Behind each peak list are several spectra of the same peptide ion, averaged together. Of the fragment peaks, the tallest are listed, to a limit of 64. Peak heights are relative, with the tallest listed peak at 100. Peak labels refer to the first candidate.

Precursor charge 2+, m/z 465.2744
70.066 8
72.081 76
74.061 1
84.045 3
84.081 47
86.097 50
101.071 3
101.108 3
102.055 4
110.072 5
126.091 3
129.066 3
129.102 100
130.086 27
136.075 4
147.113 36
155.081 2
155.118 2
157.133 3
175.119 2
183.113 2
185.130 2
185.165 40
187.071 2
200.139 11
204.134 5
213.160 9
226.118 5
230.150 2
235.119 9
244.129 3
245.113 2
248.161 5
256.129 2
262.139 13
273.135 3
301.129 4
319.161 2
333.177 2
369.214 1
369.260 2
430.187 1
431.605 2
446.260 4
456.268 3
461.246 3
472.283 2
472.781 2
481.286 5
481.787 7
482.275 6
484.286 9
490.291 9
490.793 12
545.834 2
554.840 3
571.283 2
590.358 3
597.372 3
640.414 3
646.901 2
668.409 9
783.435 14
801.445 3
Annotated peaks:
m/z 147.113: y1 +K
m/z 262.139: y2 +D
m/z 333.177: y3 +A
m/z 446.260: y4 +L
m/z 213.160: b2 +VI
m/z 369.260: b3 +R
m/z 484.286: b4 +D
m/z 597.372: b5 +L
m/z 668.409: b6 +A
m/z 783.435: b7 +D
m/z 129.102: y1-H2O
m/z 130.086: y1-NH3
m/z 244.129: y2-H2O
m/z 245.113: y2-NH3
m/z 185.165: a2
m/z 640.414: a6
m/z 456.268: precursor-H2O(2+)
m/z 157.133: LA-CO internal
m/z 185.130: LA internal
m/z 187.071: AD internal
m/z 72.081: Imm-V
m/z 84.081: Imm-K-NH3
m/z 86.097: Imm-L/I
m/z 101.108: Imm-K
Best match: VIRDLADK
How sure: 0.99
Chemical formula: C40H72N12O13; Bond coverage: 6 of 7

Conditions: Organism of origin: Escherichia coli. Method used for fragmentation: HCD.